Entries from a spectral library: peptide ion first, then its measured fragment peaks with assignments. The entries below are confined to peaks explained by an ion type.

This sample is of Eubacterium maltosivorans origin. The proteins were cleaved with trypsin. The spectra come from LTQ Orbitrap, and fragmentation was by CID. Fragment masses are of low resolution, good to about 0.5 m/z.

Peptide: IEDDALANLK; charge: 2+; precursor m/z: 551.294
215.2 ... 0.082 (a2)
243.1 ... 0.208 (b2)
358.1 ... 0.070 (b3)
542.1 ... 0.288 (prec-18^2+)
558.2 ... 0.048 (y5)
657.3 ... 0.104 (b6)
744.5 ... 0.051 (y7)
859.4 ... 1.000 (y8)
860.5 ... 0.222 (y8 M+1)
955.4 ... 0.092 (b9)
988.4 ... 0.045 (y9)
How sure: 0.99

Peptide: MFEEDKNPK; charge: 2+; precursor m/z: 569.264
244.3 ... 0.193 (y2)
251.1 ... 0.727 (a2)
279.3 ... 0.086 (b2)
358.2 ... 0.259 (y3)
408.3 ... 0.250 (b3)
430.4 ... 0.258 (y7^2+)
486.3 ... 0.696 (y4)
487.3 ... 0.102 (y4 M+1)
503.8 ... 1.000 (y8^2+)
537.1 ... 0.075 (b4)
560.4 ... 0.778 (prec-18^2+)
601.2 ... 0.247 (y5)
652.1 ... 0.450 (b5)
730.7 ... 0.478 (y6)
731.5 ... 0.196 (y6 M+1)
859.3 ... 0.785 (y7)
860.4 ... 0.192 (y7 M+1)
894.2 ... 0.260 (b7)
1006.4 ... 0.227 (y8)
How sure: 0.99

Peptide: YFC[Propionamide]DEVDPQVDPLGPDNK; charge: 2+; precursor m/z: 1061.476
473.2 ... 0.028 (y4)
530.3 ... 0.103 (y5)
531.3 ... 0.036 (y5 M+1)
711.2 ... 0.034 (b5-18)
729.3 ... 0.047 (b5)
740.4 ... 0.429 (y7)
741.3 ... 0.086 (y7 M+1)
828.2 ... 0.341 (b6)
829.2 ... 0.044 (b6 M+1)
855.4 ... 0.305 (y8)
856.5 ... 0.111 (y8 M+1)
906.5 ... 0.191 (y16^2+)
915.3 ... 0.052 (a7)
925.3 ... 0.099 (b7-18)
943.2 ... 0.612 (b7)
944.4 ... 0.179 (b7 M+1)
1168.4 ... 0.089 (b9)
1179.6 ... 1.000 (y11)
1180.7 ... 0.189 (y11 M+1)
1249.4 ... 0.038 (b10-18)
1267.4 ... 0.346 (b10)
1268.5 ... 0.150 (b10 M+1)
1294.6 ... 0.608 (y12)
1295.6 ... 0.237 (y12 M+1)
1382.4 ... 0.334 (b11)
1383.4 ... 0.137 (b11 M+1)
1393.5 ... 0.064 (y13)
1522.7 ... 0.067 (y14)
1523.6 ... 0.048 (y14 M+1)
1592.6 ... 0.221 (b13)
1593.7 ... 0.076 (b13 M+1)
How sure: 0.99

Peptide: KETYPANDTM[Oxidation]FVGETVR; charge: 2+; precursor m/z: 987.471
561.3 ... 0.457 (y5)
672.4 ... 0.104 (b6-18)
678.5 ... 0.118 (y12^2+)
727.0 ... 0.367 (y13^2+)
808.6 ... 0.425 (y14^2+)
919.4 ... 0.421 (b8)
978.6 ... 0.794 (prec-18^2+)
1037.5 ... 0.106 (y9-18)
1055.5 ... 0.707 (y9)
1170.5 ... 0.120 (y10)
1452.5 ... 1.000 (y13)
1453.7 ... 0.954 (y13 M+1)
How sure: 0.99